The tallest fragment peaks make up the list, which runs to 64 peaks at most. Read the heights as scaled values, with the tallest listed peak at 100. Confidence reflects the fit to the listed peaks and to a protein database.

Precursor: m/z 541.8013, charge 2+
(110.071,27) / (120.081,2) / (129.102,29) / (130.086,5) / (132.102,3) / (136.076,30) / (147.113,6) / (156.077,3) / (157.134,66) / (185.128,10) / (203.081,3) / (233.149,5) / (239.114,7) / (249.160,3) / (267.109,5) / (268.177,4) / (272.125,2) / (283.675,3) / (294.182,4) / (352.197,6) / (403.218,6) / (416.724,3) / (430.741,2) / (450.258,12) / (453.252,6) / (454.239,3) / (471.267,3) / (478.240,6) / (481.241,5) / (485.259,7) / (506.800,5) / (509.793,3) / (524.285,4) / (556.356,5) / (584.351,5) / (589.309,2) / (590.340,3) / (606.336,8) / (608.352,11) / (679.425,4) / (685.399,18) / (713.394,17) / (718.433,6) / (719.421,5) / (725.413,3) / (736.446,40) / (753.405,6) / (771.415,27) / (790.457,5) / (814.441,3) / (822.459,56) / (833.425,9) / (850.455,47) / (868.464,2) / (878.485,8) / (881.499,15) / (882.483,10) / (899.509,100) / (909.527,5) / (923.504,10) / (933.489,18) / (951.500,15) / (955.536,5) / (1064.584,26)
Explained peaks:
| m/z | ion |
|---|---|
| 110.071 | imm. H |
| 132.102 | y1 |
| 233.149 | y2 |
| 283.675 | b5-H2O++ |
| 352.197 | y3-H2O |
| 416.724 | b7-H2O++ |
| 454.239 | b4-NH3 |
| 471.267 | b4 |
| 481.241 | y4-H2O |
| 556.356 | a5 |
| 584.351 | b5 |
| 685.399 | a6 |
| 713.394 | b6 |
| 822.459 | a7 |
| 833.425 | b7-NH3 |
| 850.455 | b7 |
| 923.504 | a8 |
| 933.489 | b8-H2O |
| 951.500 | b8 |
ID: REGKLEHTL
P(correct): 0.99
Molecular formula: C46H79N15O15; Calculated monoisotopic mass: 1081.5880 Da; Share of listed intensity explained: 33%; Bond coverage: 5 of 8; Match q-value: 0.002; Taxon: Homo sapiens; Precursor neutral mass: 1081.588 Da
Likely interfering peptide: AIYGTRKFK [z=2] - y1 147.113, b2 185.128, y2 294.182, y5 679.425, y6 736.446, b7 790.457, y7 899.509

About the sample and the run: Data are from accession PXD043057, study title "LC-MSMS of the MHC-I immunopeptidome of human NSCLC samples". Species: Homo sapiens. Sample details: material: lung tumor tissue; clinical group: non-small cell lung carcinoma; extract: MHC class I immunoprecipitation (W6/32), eluted peptides. The experiment did not involve protease digestion of the sample. Instrument | orbitrap.